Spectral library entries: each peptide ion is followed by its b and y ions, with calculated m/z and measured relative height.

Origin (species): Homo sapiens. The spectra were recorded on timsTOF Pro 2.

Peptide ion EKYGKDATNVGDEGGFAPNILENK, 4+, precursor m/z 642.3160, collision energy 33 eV
414.235 : 1000 = y7 2+
478.230 : 269 = b4
503.282 : 806 = y4
504.243 : 111 = b9 2+
606.325 : 93 = b5
616.366 : 250 = y5
639.802 : 417 = b12 2+
827.462 : 389 = y7
898.499 : 102 = y8
1521.682 : 93 = b15

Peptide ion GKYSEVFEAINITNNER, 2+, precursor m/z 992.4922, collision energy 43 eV
532.247 : 424 = y4
565.262 : 831 = b5
633.295 : 186 = y5
664.330 : 424 = b6
746.379 : 373 = y6
811.398 : 678 = b7
860.422 : 983 = y7
940.441 : 542 = b8
973.506 : 339 = y8
1044.543 : 186 = y9
1124.562 : 1000 = b10
1238.605 : 729 = b11
1320.654 : 610 = y11
1419.723 : 949 = y12
1635.797 : 169 = y14

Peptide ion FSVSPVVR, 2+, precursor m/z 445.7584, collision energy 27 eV
235.108 : 45 = b2
274.187 : 41 = y2
373.256 : 72 = y3
421.208 : 41 = b4
470.309 : 555 = y4
557.341 : 1000 = y5
656.409 : 581 = y6
743.441 : 591 = y7

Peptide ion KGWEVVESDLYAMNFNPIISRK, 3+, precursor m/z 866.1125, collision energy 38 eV
357.237 : 1000 = y6 2+
372.203 : 119 = b3
390.246 : 683 = y3
503.330 : 446 = y4
544.814 : 673 = y9 2+
572.288 : 475 = b10 2+
600.314 : 238 = b5
610.334 : 802 = y10 2+
616.414 : 485 = y5
645.853 : 257 = y11 2+
653.819 : 703 = b11 2+
699.382 : 139 = b6
713.467 : 951 = y6
727.385 : 644 = y12 2+
827.510 : 475 = y7
841.440 : 505 = y14 2+
949.477 : 346 = y16 2+
974.578 : 99 = y8
999.012 : 822 = y17 2+
1030.484 : 297 = b9
1048.546 : 198 = y18 2+
1088.621 : 792 = y9
1113.067 : 822 = y19 2+
1143.568 : 515 = b10
1206.107 : 317 = y20 2+
1219.662 : 257 = y10
1234.618 : 594 = y21 2+
1290.699 : 644 = y11
1306.631 : 99 = b11
1377.668 : 109 = b12
1453.762 : 475 = y12

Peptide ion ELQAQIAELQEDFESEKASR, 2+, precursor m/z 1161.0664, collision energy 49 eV
590.326 : 367 = y5
677.358 : 433 = y6
683.372 : 1000 = b6
754.409 : 367 = b7
883.452 : 433 = b8
1068.496 : 767 = y9
1197.538 : 333 = y10
1438.681 : 767 = y12
1567.724 : 400 = y13
1638.761 : 700 = y14

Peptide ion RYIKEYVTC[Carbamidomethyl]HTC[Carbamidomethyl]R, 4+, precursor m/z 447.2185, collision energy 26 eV
320.172 : 486 = b2
335.150 : 408 = y2
345.700 : 542 = b5 2+
417.671 : 774 = y6 2+
433.256 : 92 = b3
436.197 : 408 = y3
548.737 : 275 = y8 2+
561.351 : 289 = b4
573.256 : 1000 = y4
690.393 : 338 = b5
834.335 : 70 = y6
933.403 : 345 = y7

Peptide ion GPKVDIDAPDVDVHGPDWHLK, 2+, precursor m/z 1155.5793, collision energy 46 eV
583.335 : 472 = y4
610.356 : 226 = b6
725.383 : 1000 = b7
796.420 : 830 = b8
1514.739 : 566 = y13
1515.744 : 245 = b15

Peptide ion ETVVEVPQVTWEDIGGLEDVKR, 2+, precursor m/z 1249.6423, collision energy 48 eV
402.282 : 1000 = y3
429.234 : 248 = b4
558.277 : 214 = b5
657.345 : 222 = b6
981.525 : 85 = b9
986.563 : 179 = y9
1082.573 : 85 = b10
1230.632 : 402 = y11
1268.652 : 316 = b11
1512.722 : 282 = b13
1517.759 : 256 = y13